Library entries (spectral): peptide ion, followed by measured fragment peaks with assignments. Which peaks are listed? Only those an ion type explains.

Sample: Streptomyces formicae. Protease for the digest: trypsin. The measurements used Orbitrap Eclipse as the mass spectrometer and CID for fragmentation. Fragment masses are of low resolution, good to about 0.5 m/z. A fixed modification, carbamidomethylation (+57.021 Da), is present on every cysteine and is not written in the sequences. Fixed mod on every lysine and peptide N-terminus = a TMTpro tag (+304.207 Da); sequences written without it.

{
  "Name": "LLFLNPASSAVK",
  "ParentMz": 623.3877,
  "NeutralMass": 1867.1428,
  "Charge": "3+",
  "masses": [451.4,452.3,482.3,501.8,537.3,550.4,551.4,572.1,580.8,650.4,651.0,659.9,709.4,795.5,905.6,906.6],
  "heights": [0.501,0.055,0.024,0.044,0.184,0.854,0.113,0.047,0.129,0.039,1.000,0.214,0.479,0.021,0.081,0.031],
  "ann": ["y1","y1 13C","y7++","b6++","b7++","y2","y2 13C","b8-H2O++","b8++","a3","b10-H2O++","b10++","b11++","y5","b5","b5 13C"]
}
Certainty: 99%